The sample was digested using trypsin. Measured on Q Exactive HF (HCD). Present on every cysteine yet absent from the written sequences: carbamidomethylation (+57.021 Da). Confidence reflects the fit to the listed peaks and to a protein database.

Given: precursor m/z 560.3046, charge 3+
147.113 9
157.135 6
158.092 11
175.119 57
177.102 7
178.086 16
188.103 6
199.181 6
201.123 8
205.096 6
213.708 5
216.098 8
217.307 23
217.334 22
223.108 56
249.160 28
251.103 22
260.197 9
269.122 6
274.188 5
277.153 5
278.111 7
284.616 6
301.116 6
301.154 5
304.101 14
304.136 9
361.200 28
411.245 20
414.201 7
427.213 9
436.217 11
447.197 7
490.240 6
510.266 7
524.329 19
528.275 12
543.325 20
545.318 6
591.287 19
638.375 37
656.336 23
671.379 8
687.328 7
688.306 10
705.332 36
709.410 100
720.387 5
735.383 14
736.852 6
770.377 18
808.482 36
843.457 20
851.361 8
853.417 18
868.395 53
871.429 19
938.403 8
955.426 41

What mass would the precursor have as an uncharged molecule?
Neutral mass: 1677.892 Da; formula: (m/z − 1.00728) × 3.

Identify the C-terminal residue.
R, arginine.

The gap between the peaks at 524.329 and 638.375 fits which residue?
Difference 114.046, in line with asparagine (N) (residue mass 114.043).

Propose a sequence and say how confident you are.
  ERELQNTVANLHVR, very strong, 99%

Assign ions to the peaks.
709.410 y_6, 175.119 y_1, 638.375 y_5, 808.482 y_7, 656.336 b_5, 411.245 y_3, 871.429 b_7, 524.329 y_4, 853.417 b_7-H2O, 770.377 b_6, 528.275 b_4, 436.217 b_7^2, 158.092 y_1-NH3, 427.213 b_7-H2O^2, 201.123 int(TV), 216.098 int(NT), 510.266 b_4-H2O, 188.103 int(NT-CO), 269.122 b_2-NH3, 274.188 y_2
Probable second peptide in the scan: YSYNTEWR [z=2] - 251.103 b_2, 361.200 y_2, 490.240 y_3, 591.287 y_4, 705.332 y_5, 868.395 y_6, 955.426 y_7